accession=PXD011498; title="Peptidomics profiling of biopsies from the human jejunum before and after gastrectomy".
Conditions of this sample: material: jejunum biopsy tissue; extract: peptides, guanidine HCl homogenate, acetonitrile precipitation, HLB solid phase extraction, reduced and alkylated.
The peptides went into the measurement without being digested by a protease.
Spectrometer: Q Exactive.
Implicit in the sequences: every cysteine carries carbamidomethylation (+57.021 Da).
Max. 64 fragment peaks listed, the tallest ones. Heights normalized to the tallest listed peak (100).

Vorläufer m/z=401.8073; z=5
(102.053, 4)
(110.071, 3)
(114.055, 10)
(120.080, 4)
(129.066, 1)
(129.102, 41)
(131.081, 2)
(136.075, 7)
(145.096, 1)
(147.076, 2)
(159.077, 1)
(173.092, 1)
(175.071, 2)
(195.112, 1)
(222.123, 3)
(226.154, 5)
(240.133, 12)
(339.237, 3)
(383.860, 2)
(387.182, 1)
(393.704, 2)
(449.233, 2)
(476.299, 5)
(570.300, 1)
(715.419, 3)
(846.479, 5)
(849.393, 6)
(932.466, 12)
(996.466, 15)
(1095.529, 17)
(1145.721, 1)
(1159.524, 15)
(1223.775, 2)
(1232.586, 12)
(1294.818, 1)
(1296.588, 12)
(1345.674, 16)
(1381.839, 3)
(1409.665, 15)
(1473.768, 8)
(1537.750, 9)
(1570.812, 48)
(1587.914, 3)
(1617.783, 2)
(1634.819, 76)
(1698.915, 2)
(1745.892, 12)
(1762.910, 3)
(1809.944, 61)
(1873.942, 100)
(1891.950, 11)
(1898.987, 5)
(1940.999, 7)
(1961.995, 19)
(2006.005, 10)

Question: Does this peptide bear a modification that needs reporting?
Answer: Yes, the following: acetylation on the N-terminus and oxidation on M15.

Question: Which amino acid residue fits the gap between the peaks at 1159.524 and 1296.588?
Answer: Difference 137.064, in line with histidine (H) (residue mass 137.059).

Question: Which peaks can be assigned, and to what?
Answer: y7 = 849.393 | y8 +F = 996.466 | y9 +Y = 1159.524 | y9^3+ = 387.182 | y10 +H = 1296.588 | y11 +L = 1409.665 | y12 +K = 1537.750 | y13 +P = 1634.819 | y14 +K = 1762.910 | y15 +E = 1891.950 | b1 +[Acetyl]-A = 114.055 | b7 = 846.479 | y8-CH4SO = 932.466 | y9-CH4SO = 1095.529 | y10-CH4SO = 1232.586 | y11-CH4SO = 1345.674 | y12-CH4SO = 1473.768 | y13-CH4SO = 1570.812 | y13-NH3 = 1617.783 | y14-CH4SO = 1698.915 | y14-NH3 = 1745.892 | y15-H2O = 1873.942 | b9-NH3^2+ = 570.300 | internal KP = 226.154 | internal PKL = 339.237 | internal PKLH = 476.299 | immonium E = 102.053 | immonium H = 110.071 | immonium F = 120.080 | immonium Y = 136.075

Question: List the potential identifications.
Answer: [Acetyl]-AEKPKLHYFNARGRM[Oxidation]E 99%

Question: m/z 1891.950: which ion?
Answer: m/z 1891.950 corresponds to y15, i.e. the last 15 residues (EKPKLHYFNARGRME), charge 1+.

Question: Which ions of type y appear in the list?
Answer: y7, y8, y9, y10, y11, y12, y13, y14 and y15.

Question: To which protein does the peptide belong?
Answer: Glutathione S-transferase A1 (GSTA1, P08263), residues 2 to 17.